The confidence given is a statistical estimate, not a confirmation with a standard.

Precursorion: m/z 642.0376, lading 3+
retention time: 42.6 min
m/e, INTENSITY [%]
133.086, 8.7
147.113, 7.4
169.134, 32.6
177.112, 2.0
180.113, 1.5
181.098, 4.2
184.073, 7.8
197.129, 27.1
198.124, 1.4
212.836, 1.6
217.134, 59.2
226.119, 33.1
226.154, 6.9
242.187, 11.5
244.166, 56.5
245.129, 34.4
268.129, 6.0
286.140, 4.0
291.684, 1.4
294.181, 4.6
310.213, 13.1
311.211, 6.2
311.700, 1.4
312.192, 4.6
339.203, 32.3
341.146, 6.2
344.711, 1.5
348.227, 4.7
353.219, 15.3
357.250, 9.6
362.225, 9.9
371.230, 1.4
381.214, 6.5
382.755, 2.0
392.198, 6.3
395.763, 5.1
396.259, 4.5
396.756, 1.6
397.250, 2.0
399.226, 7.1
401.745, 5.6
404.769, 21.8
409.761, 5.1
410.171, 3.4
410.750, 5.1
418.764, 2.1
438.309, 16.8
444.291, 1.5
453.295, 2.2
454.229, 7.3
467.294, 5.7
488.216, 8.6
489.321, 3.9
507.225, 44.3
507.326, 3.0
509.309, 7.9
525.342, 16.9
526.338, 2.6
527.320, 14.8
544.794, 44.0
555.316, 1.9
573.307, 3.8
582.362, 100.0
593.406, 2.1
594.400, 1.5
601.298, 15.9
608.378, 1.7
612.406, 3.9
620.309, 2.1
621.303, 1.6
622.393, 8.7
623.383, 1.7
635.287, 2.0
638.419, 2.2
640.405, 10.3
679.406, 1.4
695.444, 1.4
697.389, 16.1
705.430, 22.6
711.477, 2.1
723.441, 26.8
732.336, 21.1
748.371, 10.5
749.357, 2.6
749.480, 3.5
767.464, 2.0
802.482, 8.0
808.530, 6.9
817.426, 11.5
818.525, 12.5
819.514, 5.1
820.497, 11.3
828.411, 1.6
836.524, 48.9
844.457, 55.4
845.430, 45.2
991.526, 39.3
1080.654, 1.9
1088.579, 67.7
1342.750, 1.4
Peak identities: {"147.113": "y1", "244.166": "y2", "357.250": "y3", "582.362": "y5", "291.684": "y5++", "697.389": "y6", "844.457": "y7", "991.526": "y8", "1088.579": "y9", "544.794": "y9++", "197.129": "b2", "310.213": "b3", "438.309": "b4", "525.342": "b5", "622.393": "b6", "311.700": "b6++", "723.441": "b7", "362.225": "b7++", "836.524": "b8", "418.764": "b8++", "467.294": "b9++", "1080.654": "b10", "1342.750": "b12", "226.154": "y2-H2O", "507.326": "b5-H2O", "705.430": "b7-H2O", "353.219": "b7-H2O++", "409.761": "b8-H2O++", "169.134": "a2", "594.400": "a6", "695.444": "a7", "808.530": "a8", "198.124": "internal PQ-CO", "217.134": "internal PF-CO", "226.119": "internal PQ", "242.187": "internal LK", "245.129": "internal PF", "268.129": "internal SPT-H2O", "286.140": "internal SPT", "294.181": "internal PTI-H2O", "312.192": "internal PTI", "339.203": "internal PQI", "341.146": "internal DPQ", "392.198": "internal PFF", "399.226": "internal SPTI", "410.171": "internal FFD", "454.229": "internal DPQI", "488.216": "internal FDPQ", "507.225": "internal PFFD", "732.336": "internal PFFDPQ"}
Sequence: PVLKSPTIPFFDPQIPK
Conf.: almost certain
Modified residues: none | Elemental formula: C94H146N20O23 | Calculated mass: 1923.0870 Da | Bonds covered: 14 of 16 | From protein: Beta-casein (CSN2, P05814)

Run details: The sample was sourced from Homo sapiens. Conditions of this sample: material: breast milk. Peptide fragmentation: HCD.